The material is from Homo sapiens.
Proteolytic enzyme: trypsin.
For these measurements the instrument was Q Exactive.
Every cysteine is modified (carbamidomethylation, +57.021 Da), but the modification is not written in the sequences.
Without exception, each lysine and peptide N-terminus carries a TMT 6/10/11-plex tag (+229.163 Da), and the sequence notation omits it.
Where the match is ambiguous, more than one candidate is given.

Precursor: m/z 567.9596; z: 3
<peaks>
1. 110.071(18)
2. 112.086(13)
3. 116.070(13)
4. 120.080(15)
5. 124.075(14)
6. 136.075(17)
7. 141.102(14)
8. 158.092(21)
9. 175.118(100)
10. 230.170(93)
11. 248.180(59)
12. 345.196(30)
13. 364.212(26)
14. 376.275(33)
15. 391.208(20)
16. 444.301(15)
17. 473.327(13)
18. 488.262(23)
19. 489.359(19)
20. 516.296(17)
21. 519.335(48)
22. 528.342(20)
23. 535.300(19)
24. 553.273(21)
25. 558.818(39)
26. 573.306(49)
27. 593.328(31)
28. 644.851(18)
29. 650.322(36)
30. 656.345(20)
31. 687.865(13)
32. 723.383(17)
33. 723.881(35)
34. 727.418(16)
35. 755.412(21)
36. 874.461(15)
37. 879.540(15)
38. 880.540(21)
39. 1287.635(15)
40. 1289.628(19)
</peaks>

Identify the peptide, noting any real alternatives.
DLDKADS(ph)MIR - 99%

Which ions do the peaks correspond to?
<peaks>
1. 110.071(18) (none)
2. 112.086(13) (imm(R-NH3))
3. 116.070(13) (none)
4. 120.080(15) (none)
5. 124.075(14) (none)
6. 136.075(17) (none)
7. 141.102(14) (none)
8. 158.092(21) (y1-NH3)
9. 175.118(100) (y1)
10. 230.170(93) (cleaved tag)
11. 248.180(59) (none)
12. 345.196(30) (b1)
13. 364.212(26) (none)
14. 376.275(33) (none)
15. 391.208(20) (none)
16. 444.301(15) (none)
17. 473.327(13) (none)
18. 488.262(23) (y4-H3PO4)
19. 489.359(19) (none)
20. 516.296(17) (y7-H3PO4++)
21. 519.335(48) (none)
22. 528.342(20) (none)
23. 535.300(19) (p-H3PO4+++)
24. 553.273(21) (none)
25. 558.818(39) (b6++)
26. 573.306(49) (b3)
27. 593.328(31) (b7-H3PO4++)
28. 644.851(18) (none)
29. 650.322(36) (none)
30. 656.345(20) (none)
31. 687.865(13) (none)
32. 723.383(17) (none)
33. 723.881(35) (none)
34. 727.418(16) (none)
35. 755.412(21) (none)
36. 874.461(15) (none)
37. 879.540(15) (none)
38. 880.540(21) (none)
39. 1287.635(15) (none)
40. 1289.628(19) (none)
</peaks>

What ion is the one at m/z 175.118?
What appears at m/z 175.118 is y1, namely the last residue (R), charge 1+.